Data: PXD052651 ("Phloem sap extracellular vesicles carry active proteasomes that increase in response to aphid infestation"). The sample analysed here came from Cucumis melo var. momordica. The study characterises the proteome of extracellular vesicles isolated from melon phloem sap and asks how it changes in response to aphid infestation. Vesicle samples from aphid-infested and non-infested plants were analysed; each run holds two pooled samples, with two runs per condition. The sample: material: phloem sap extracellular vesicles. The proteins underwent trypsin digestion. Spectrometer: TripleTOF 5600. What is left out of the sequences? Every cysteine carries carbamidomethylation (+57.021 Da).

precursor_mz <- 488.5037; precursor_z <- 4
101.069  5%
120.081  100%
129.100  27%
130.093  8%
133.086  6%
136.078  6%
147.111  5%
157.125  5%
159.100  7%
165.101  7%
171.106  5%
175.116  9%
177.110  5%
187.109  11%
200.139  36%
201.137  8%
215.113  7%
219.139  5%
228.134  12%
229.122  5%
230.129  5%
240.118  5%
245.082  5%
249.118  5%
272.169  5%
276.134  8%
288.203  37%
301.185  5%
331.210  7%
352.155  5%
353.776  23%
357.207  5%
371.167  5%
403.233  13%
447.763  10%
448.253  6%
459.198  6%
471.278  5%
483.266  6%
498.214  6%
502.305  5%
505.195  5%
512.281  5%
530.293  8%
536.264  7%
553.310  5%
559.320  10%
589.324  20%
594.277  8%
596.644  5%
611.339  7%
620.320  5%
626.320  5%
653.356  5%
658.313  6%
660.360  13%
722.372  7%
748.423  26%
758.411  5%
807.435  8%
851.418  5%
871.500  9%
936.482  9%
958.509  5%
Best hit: FQEPGKAEKEFASVDIR (confidence 99%)
Modifications: none
Chemical formula: C87H135N23O28
Precursor error: +0.5 ppm
Share of listed intensity explained: 35%
Bonds covered: 9 of 16
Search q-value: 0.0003
Protein: soluble epoxide hydrolase (E5676_scaffold655G001190, A0A5A7TNE2)
Location: 188-204
Species: Cucumis melo
Stretches of unproven order: F1-Q2, E3-K9
Matched peaks: 101.069 = imm Q | 120.081 = imm F | 175.116 = y1 | 276.134 = b2 | 288.203 = y2 | 403.233 = y3 | 502.305 = y4 | 589.324 = y5 | 660.360 = y6 | 807.435 = y7 | 936.482 = y8